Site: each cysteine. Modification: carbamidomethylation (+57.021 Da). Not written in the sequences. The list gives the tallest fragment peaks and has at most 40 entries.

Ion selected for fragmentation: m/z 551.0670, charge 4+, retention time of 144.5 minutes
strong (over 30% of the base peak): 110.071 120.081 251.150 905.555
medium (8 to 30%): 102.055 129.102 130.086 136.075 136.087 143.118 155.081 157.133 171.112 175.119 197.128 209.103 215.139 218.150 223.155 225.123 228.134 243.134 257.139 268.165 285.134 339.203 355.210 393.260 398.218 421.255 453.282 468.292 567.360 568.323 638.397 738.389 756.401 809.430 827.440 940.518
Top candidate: AVLHFTSAIELNPGLAVLHAK
Confidence: 0.99
Molecular formula: C102H165N27O27
Theoretical neutral mass: 2200.2368 Da
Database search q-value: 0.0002
Protein match: TPR_REGION domain-containing protein (Bma-hip-1, A0A4E9F4S3)
Species: Brugia malayi
Order taken from the database: A1-V2, L3-H4, T6-S7, E10-N12, P13-L15, A20-K21
Fragment annotation: 218.150 = y2, 355.210 = y3, 468.292 = y4, 567.360 = y5, 638.397 = y6, 905.555 = y9, 453.282 = y9^2, 171.112 = b2, 421.255 = b4, 568.323 = b5, 756.401 = b7, 827.440 = b8, 940.518 = b9, 129.102 = y1-H2O, 130.086 = y1-NH3, 738.389 = b7-H2O, 809.430 = b8-H2O, 143.118 = a2, 393.260 = a4, 155.081 = int(PG), 209.103 = int(HA), 215.139 = int(IE-CO), 223.155 = int(LH-CO), 225.123 = int(IE-H2O), 228.134 = int(LN), 243.134 = int(IE), 251.150 = int(LH), 257.139 = int(HF-CO), 268.165 = int(PGL), 285.134 = int(HF), 339.203 = int(PGLA), 398.218 = int(LHF), 102.055 = imm. E, 110.071 = imm. H, 120.081 = imm. F

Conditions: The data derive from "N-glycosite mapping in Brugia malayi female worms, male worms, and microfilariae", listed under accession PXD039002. The sample analysed here came from Brugia malayi. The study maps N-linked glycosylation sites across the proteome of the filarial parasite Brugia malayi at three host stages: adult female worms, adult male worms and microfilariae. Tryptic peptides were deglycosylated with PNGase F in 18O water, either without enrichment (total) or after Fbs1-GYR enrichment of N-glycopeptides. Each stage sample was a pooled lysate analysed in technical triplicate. Sample conditions: material: microfilariae; time: microfilariae; treatment: PNGase F deglycosylation in 18O water; extract: total tryptic peptides (no enrichment). Digestion was done with trypsin. Peptides were fragmented with HCD and the spectra were recorded on Q Exactive.